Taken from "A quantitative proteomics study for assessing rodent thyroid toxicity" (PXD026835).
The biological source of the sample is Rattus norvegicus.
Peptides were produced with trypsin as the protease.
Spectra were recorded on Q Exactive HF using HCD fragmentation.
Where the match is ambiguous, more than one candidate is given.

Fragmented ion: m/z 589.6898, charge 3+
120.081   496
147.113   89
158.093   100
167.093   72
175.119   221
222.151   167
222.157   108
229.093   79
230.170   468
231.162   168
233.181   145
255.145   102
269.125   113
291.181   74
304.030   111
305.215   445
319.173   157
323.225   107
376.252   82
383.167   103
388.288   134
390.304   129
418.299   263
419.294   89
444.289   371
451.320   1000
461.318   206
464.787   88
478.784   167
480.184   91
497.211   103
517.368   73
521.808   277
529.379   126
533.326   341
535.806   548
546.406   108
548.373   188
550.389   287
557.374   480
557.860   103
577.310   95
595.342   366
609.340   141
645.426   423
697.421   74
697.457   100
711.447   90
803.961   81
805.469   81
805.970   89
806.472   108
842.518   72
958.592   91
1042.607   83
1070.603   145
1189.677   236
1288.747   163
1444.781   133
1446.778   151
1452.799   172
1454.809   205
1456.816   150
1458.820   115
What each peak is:
| m/z | ion |
|---|---|
| 120.081 | immonium F |
| 231.162 | b1 2+ |
| 269.125 | internal PGN |
| 305.215 | tag ion |
| 383.167 | internal PGNN |
| 451.320 | y1 |
| 461.318 | b1 |
| 478.784 | b6 2+ |
| 497.211 | internal PGNNN |
| 535.806 | b7 2+ |
| 546.406 | a2 |
| 550.389 | y2 |
| 557.374 | b2-NH3 |
| 609.340 | b8 2+ |
| 697.457 | y3 |
| 711.447 | b4-NH3 |
| 842.518 | b5 |
| 1042.607 | a7 |
| 1070.603 | b7 |
Proposed sequence: [+304.2071]-RIPGNNNFVK[+304.2071] (prob. 99%)
PTMs: a TMTpro tag on the N-terminus and a TMTpro tag on K10
Calculated mass: 1766.0448 Da
Precursor error: +1.5 ppm
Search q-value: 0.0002
Protein: Glycerol kinase (Gk, Q63060)
Position in protein: 129-138
Taxon: Rattus norvegicus
Observed mass: 1766.048 Da
Order not shown by the fragments: I2-N5